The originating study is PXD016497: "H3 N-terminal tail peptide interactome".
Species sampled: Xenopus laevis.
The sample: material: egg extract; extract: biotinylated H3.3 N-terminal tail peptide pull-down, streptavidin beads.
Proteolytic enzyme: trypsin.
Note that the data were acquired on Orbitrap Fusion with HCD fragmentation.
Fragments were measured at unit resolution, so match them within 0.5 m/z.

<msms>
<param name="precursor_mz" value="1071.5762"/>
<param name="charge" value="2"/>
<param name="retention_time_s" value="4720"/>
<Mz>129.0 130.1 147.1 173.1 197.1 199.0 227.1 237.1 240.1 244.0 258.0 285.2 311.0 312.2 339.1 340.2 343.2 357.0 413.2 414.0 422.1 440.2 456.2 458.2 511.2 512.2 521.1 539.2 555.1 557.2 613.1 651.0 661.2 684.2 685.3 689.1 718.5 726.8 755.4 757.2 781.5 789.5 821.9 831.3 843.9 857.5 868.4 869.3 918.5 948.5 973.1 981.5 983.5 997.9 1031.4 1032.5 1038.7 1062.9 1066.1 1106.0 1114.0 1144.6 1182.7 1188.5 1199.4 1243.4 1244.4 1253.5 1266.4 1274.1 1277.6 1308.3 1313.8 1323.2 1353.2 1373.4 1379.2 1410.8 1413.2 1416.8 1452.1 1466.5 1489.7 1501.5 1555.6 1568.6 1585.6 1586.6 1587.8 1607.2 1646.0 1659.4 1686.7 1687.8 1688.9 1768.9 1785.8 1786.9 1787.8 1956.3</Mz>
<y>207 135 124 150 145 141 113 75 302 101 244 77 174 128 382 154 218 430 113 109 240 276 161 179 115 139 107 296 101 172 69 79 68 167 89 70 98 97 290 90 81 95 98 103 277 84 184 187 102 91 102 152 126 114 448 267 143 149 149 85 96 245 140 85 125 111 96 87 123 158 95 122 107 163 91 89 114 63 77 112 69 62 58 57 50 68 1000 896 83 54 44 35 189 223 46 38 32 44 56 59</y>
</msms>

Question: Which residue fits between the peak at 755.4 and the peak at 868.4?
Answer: Gap 113.0: leucine or isoleucine (L/I), residue mass 113.1.

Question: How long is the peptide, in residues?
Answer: It has 21 residues.

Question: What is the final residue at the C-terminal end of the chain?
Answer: K, that is, lysine.

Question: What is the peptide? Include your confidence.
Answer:
1) VGTVVTPDNDIYIAGGQVPVK: 99%

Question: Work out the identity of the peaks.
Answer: y1 = 147.1, y3 = 343.2, y7 = 684.2, y8 = 755.4, y9 = 868.4, y10 = 1031.4, y11 = 1144.6, y15 = 1585.6, y16 = 1686.7, y16++ = 843.9, y17 = 1785.8, b3 = 258.0, b4 = 357.0, b5 = 456.2, b6 = 557.2, y15-NH3 = 1568.6, y17-NH3 = 1768.9, b3-H2O = 240.1, b4-H2O = 339.1, b6-H2O = 539.2, b16-NH3 = 1555.6, a2 or y1-H2O = 129.0, y7 M+1 = 685.3, y10 M+1 = 1032.5, y15 M+1 = 1586.6, y16 M+1 = 1687.8

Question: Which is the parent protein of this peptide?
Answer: Kelch repeat and BTB domain-containing protein 2 (kbtbd2.L, A0A1L8FWV2), residues 307 to 327.

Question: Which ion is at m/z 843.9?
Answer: m/z 843.9 is assigned as y16++, that is, the last 16 residues (TPDNDIYIAGGQVPVK), charge 2+.